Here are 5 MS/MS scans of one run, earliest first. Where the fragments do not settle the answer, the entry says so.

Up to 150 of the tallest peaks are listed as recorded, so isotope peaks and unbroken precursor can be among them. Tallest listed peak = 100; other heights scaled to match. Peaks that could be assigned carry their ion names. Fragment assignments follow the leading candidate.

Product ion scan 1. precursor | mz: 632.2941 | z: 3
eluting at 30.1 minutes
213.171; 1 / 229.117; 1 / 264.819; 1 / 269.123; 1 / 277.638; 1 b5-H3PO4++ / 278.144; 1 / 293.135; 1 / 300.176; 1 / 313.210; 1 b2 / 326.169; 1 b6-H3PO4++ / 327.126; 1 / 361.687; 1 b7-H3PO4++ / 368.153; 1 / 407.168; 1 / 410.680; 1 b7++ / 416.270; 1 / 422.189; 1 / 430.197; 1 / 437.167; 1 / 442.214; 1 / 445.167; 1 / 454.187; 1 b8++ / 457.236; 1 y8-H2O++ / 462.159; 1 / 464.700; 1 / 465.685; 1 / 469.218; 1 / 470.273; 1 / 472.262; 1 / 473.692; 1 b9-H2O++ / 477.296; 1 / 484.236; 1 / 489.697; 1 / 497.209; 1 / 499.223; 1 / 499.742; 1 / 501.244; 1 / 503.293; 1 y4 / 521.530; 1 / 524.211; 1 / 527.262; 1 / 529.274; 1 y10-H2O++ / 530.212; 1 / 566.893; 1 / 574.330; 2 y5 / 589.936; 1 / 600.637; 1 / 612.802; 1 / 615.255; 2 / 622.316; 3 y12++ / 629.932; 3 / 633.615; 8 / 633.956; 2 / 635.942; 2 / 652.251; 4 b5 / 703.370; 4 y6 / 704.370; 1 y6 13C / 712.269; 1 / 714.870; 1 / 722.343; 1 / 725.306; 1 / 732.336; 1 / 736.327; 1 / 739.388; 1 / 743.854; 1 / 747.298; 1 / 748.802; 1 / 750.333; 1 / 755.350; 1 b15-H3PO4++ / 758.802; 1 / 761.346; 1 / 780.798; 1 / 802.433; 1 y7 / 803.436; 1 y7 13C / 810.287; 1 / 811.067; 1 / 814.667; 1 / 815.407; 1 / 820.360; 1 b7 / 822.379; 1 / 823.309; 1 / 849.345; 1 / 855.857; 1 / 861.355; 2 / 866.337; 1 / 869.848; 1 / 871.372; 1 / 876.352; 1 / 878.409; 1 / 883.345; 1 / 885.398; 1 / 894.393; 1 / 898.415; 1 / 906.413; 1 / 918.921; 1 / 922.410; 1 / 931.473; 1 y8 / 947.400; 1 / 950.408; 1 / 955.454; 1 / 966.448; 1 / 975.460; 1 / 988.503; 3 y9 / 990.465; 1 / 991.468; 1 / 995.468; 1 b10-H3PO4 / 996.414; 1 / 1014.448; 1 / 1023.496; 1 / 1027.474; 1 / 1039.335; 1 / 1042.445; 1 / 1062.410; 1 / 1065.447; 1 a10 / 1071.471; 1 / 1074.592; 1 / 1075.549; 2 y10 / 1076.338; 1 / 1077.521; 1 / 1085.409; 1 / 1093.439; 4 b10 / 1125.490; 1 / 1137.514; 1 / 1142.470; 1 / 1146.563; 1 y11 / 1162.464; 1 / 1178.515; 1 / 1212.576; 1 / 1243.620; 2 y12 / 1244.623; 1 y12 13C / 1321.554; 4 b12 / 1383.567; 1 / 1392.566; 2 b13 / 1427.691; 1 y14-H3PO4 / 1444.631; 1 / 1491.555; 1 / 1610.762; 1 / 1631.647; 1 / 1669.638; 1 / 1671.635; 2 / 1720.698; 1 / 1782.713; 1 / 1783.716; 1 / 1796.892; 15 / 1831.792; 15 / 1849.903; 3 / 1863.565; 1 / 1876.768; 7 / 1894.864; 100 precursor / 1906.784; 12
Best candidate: RRGS[Phospho]DPASGEVEASQLR
How sure: likely
Lower-ranked matches: none

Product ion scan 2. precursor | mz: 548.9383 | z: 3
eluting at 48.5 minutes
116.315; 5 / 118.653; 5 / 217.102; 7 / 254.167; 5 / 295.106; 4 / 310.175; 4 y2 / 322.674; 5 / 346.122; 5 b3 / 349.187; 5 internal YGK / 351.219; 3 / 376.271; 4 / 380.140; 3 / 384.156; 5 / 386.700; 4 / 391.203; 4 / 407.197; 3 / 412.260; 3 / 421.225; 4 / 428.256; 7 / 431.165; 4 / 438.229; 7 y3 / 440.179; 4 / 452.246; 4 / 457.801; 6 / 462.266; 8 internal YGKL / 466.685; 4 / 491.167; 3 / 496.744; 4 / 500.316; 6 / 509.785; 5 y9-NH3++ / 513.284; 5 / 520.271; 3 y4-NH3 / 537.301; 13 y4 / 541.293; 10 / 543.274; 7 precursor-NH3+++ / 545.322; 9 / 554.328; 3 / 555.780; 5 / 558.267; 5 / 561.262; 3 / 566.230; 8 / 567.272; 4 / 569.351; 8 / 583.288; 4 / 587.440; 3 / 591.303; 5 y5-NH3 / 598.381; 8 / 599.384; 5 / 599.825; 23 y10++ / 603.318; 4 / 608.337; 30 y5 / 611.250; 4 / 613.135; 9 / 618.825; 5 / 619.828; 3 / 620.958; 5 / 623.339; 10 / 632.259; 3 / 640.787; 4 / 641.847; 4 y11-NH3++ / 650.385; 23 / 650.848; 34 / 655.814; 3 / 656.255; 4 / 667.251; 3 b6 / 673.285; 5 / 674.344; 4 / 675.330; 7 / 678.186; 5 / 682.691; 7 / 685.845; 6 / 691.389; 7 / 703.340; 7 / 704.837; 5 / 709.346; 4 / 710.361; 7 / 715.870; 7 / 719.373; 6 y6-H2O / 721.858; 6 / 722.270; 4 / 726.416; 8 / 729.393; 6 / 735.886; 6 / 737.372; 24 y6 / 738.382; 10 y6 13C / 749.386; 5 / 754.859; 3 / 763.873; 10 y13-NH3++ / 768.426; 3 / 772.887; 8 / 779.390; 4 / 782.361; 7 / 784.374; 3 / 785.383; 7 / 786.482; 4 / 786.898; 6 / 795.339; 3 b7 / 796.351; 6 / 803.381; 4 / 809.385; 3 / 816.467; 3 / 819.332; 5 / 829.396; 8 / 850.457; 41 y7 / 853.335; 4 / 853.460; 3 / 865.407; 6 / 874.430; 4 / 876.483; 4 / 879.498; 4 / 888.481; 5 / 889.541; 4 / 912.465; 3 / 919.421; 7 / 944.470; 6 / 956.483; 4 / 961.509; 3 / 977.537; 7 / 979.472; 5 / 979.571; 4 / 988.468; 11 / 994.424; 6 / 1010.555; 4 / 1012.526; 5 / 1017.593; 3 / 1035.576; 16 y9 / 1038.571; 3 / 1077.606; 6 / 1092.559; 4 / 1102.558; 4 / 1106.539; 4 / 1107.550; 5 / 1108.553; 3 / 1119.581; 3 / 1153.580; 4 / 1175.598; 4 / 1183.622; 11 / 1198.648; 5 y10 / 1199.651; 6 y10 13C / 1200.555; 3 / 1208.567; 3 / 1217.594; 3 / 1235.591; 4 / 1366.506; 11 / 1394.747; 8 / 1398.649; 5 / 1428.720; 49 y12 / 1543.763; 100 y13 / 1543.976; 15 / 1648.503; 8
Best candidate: TN[Deamidated]ETYGKLEAVQYK
How sure: very likely
Lower-ranked matches: none
Modifications: deamidation on N2
Formula: C73H113N17O26
Precursor error: -6.8 ppm
Share of listed intensity explained: 36%
Bonds covered: 12 of 13
Source protein: Cystatin-A (CSTA, P01040)
Position in protein: 31-44

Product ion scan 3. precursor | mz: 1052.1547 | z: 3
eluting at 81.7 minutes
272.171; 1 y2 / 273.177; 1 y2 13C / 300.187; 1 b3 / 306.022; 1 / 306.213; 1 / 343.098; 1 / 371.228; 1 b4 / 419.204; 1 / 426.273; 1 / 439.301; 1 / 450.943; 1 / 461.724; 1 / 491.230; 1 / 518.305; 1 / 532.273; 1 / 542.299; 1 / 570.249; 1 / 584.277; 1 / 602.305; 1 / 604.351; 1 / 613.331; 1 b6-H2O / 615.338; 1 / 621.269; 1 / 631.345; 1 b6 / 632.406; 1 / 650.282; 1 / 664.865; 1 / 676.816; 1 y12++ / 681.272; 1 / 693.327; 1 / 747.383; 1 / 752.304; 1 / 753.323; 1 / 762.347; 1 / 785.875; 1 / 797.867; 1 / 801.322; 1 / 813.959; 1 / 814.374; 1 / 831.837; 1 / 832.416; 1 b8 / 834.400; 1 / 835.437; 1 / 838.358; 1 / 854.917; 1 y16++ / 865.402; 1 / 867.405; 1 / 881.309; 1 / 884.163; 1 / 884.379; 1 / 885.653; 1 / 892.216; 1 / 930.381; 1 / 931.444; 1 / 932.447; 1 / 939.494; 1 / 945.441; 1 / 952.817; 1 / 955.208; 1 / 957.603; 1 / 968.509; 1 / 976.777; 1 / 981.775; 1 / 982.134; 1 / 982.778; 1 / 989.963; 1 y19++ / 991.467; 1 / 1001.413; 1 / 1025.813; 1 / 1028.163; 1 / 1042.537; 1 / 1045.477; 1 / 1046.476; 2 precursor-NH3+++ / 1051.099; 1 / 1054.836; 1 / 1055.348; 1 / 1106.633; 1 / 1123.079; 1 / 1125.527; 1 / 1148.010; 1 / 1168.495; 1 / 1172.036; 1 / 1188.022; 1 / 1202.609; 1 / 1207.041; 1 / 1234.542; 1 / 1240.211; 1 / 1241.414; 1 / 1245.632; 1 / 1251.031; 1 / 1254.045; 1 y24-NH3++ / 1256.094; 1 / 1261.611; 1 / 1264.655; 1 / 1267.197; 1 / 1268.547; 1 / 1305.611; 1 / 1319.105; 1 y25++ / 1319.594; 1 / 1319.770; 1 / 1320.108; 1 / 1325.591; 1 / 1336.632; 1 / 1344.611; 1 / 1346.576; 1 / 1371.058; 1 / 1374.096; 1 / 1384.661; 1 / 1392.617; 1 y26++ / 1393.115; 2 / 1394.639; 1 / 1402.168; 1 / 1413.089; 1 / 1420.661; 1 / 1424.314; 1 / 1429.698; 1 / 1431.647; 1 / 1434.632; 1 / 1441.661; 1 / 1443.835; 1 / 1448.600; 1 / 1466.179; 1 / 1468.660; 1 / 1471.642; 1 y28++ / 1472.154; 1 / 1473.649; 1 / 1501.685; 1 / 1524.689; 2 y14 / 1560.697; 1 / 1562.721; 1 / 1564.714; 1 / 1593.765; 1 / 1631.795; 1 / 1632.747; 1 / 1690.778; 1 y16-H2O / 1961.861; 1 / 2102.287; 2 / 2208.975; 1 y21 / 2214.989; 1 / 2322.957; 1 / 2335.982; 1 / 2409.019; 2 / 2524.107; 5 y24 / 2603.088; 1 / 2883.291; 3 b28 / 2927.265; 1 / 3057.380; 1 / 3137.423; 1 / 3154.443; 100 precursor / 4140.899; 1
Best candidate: VLSAM[Oxidation]INSNDDNGVLAGN[Deamidated]WSGTYTGGRDPR
How sure: long shot
Lower-ranked matches: VLSAM[Oxidation]INSNDDN[Deamidated]GVLAGNWSGTYTGGRDPR - long shot
Localization is not certain.

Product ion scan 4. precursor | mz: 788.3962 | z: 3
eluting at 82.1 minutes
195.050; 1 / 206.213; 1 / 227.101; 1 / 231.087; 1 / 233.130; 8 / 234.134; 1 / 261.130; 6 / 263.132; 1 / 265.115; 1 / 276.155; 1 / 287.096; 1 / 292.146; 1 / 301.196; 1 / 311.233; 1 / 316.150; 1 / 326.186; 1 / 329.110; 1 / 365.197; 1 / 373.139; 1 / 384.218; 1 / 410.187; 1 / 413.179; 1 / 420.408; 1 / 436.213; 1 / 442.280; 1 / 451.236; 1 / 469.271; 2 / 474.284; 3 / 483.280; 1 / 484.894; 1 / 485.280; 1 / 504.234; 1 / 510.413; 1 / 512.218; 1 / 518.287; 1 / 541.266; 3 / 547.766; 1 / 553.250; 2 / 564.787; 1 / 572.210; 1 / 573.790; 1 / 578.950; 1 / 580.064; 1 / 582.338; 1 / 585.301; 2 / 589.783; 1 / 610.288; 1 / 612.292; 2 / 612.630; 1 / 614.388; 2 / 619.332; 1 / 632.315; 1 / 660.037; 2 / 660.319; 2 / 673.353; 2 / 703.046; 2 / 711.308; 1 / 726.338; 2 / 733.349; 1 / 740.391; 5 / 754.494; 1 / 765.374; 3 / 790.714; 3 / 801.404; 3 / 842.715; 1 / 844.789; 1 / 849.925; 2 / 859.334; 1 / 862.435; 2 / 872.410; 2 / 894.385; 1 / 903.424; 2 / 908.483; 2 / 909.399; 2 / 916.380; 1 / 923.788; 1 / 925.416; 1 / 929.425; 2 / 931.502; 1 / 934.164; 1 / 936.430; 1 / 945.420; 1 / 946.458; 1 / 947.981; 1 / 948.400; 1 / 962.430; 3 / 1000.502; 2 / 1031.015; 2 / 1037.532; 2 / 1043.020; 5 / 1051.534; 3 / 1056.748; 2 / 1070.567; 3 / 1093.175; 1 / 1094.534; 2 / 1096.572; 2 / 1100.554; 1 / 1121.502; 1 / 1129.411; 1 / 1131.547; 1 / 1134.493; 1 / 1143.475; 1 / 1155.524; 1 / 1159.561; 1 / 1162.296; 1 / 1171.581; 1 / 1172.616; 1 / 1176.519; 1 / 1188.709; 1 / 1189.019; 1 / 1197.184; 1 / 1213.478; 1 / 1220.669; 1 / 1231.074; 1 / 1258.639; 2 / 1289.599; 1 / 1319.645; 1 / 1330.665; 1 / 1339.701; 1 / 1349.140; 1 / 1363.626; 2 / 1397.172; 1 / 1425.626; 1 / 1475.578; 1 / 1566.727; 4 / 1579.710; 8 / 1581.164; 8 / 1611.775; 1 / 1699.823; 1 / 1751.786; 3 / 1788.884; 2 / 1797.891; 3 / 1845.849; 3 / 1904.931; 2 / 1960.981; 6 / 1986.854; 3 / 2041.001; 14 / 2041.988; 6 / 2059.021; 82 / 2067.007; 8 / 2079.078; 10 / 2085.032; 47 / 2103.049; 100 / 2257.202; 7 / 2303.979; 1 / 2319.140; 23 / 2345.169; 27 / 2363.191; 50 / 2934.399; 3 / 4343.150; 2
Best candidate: none found

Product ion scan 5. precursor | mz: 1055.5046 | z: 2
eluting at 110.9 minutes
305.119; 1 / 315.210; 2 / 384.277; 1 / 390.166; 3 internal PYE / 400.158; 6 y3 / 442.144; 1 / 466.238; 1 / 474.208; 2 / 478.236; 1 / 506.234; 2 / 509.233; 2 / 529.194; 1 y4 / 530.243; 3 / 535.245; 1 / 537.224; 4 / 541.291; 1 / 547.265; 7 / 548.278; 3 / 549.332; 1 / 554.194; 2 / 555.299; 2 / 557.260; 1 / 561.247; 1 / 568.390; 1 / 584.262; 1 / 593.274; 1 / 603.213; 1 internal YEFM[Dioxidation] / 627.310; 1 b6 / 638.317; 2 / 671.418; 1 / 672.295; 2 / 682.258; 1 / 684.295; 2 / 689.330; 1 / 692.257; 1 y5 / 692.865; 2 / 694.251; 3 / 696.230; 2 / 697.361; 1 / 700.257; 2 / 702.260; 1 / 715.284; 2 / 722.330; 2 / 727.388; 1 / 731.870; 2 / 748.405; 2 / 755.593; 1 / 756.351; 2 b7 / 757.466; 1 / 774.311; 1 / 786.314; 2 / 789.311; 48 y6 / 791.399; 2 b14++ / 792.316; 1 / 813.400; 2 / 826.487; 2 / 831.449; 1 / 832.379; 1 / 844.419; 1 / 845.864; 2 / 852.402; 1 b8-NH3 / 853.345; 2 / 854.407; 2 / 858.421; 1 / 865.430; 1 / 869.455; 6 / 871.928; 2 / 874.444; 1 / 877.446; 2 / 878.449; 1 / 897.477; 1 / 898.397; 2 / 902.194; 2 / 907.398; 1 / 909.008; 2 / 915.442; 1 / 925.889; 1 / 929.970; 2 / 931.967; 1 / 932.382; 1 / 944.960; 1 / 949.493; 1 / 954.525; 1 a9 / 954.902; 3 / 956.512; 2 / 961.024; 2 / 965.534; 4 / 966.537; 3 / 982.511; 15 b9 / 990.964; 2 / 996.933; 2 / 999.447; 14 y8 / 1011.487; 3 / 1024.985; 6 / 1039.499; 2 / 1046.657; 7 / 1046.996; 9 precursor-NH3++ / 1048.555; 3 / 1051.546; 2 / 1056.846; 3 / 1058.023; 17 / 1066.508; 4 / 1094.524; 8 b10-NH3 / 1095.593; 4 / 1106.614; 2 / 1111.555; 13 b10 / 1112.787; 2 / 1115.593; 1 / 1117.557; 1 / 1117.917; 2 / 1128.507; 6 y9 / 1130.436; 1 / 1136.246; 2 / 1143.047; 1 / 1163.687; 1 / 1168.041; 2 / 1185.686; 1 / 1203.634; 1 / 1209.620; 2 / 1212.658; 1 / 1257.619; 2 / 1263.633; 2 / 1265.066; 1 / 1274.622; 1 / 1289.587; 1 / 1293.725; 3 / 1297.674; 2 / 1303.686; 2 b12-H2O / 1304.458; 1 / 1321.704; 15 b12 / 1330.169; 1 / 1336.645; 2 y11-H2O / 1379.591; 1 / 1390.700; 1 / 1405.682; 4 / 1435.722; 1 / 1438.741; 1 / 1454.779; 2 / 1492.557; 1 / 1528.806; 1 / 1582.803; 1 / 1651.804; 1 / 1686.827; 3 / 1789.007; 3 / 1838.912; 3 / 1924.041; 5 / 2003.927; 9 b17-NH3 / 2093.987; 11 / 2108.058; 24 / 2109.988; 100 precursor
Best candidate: TNGKEPELLEPIPYEFM[Dioxidation]A
How sure: long shot
Lower-ranked matches: none

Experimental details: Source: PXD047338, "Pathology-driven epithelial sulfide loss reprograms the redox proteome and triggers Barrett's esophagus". The sample analysed here came from Homo sapiens. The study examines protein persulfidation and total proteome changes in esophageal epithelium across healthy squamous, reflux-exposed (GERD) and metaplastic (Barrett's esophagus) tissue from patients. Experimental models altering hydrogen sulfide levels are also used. Sample conditions: material: esophageal biopsy. Cleavage enzyme: trypsin. Which instrument? timsTOF Pro 2.